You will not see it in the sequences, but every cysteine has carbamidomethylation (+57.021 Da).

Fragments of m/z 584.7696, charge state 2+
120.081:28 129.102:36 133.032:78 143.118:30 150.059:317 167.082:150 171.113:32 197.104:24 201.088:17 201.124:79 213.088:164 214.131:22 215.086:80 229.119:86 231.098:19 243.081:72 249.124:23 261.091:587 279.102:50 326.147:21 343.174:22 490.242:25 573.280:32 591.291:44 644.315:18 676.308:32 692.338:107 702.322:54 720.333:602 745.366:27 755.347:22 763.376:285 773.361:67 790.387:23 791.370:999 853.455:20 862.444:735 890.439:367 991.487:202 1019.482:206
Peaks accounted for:
150.06	y1
279.10	y2
214.13	b2
343.17	b3
490.24	b4
591.29	b5
720.33	b6
791.37	b7
890.44	b8
1019.48	b9
261.09	y2-H2O
197.10	b2-NH3
326.15	b3-NH3
573.28	b5-H2O
702.32	b6-H2O
773.36	b7-H2O
692.34	a6
763.38	a7
862.44	a8
991.49	a9
143.12	int AV-CO
171.11	int AV
201.09	int EA
201.12	int VE-CO
213.09	int TE-H2O
229.12	int VE
231.10	int TE
249.12	int FT
120.08	imm F
Candidates:
1. GREFTEAVEM	0.99
Mods: none
Elemental formula: C49H77N13O18S
Mass error: +1.4 ppm
Matched intensity: 90%
Bonds covered: 8 of 9
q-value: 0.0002
From protein: Mitochondrial prohibitin complex protein 1 (phb-1, Q9BKU4)
Organism: Caenorhabditis elegans

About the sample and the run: Source species: Caenorhabditis elegans. Recorded for this sample: strain: syp-4::ha(ie29); gfp::cosa-1(meIs8); genotype: HA-tagged SYP-4, GFP-tagged COSA-1; material: meiotic nuclei from germline; time: young adult (48 hours after L1); medium: peptone-enriched nematode growth medium with E. coli OP50; treatment: bait: anti-HA antibody (SYP-4::HA); extract: anti-HA immunoprecipitation, in-gel digestion. The proteins underwent chymotrypsin digestion.